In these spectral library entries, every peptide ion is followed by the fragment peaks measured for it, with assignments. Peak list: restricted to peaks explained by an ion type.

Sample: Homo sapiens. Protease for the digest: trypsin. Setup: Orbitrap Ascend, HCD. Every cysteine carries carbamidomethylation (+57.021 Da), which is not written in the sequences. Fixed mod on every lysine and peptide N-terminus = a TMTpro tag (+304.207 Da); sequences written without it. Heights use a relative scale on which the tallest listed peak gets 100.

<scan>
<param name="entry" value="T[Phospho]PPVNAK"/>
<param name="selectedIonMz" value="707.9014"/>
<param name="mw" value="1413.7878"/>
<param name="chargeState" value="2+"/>
<mz_array>305.214 408.223 451.320 465.291 479.260 486.228 522.357 636.400 658.913 681.425 698.895 735.467 795.468 832.522 912.549 929.573</mz_array>
<intensity_array>4 1 6 9 2 4 5 9 53 1 2 2 2 11 4 100</intensity_array>
<assignment>"intact tag" "int(PPVN)" "y1" "y6++" "int(PPVNA)" "b1" "y2" "y3" "p-H3PO4++" "b4-H3PO4" "p-H2O++" "y4" "b5-H3PO4" "y5" "y6-NH3" "y6"</assignment>
</scan>
Reliability: 0.99

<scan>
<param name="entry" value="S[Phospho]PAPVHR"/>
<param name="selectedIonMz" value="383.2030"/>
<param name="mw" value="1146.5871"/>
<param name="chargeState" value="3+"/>
<mz_array>156.592 157.108 158.092 175.119 254.653 294.167 295.151 305.213 312.178 334.187 394.219 411.246 471.288 472.213 490.288 491.272 508.299 542.326 579.336 612.309 640.303</mz_array>
<intensity_array>2 2 7 57 17 2 14 4 24 4 2 21 7 6 3 9 100 11 5 2 3</intensity_array>
<assignment>"y2++" "y1-H2O" "y1-NH3" "y1" "y4++" "y2-H2O" "y2-NH3" "intact tag" "y2" "int(PVH)" "y3-NH3" "y3" "b2-H3PO4" "b1" "y4-H2O" "y4-NH3" "y4" "b3-H3PO4" "y5" "a3" "b3"</assignment>
</scan>
Reliability: 0.99

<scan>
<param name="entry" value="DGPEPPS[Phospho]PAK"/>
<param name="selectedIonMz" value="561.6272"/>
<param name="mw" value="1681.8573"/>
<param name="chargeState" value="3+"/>
<mz_array>141.102 167.118 169.097 195.112 227.102 265.058 305.214 310.209 344.719 362.111 393.245 420.242 441.772 442.234 451.320 477.263 481.755 490.760 522.357 530.200 574.316 619.410 675.364 685.347 688.431 703.358 785.484 800.411 883.461 966.485</mz_array>
<intensity_array>2 1 1 2 1 3 3 14 23 13 3 14 15 5 28 27 1 45 19 1 4 26 25 2 5 100 15 5 2 5</intensity_array>
<assignment>"int(PA-CO)" "int(PP-CO)" "int(PA)" "int(PP)" "int(PE)" "int(PS[Phospho])" "intact tag" "y3++" "y4-H3PO4++" "int(PPS[Phospho])" "y5-H3PO4++" "b1" "y6-H3PO4++" "y5++" "y1" "b2" "y6-H2O++" "y6++" "y2" "int(PPS[Phospho]PA)" "b3" "y3" "a4" "b4-H2O" "y4-H3PO4" "b4" "y5-H3PO4" "b5" "y5" "b7-H3PO4"</assignment>
</scan>
Reliability: 0.99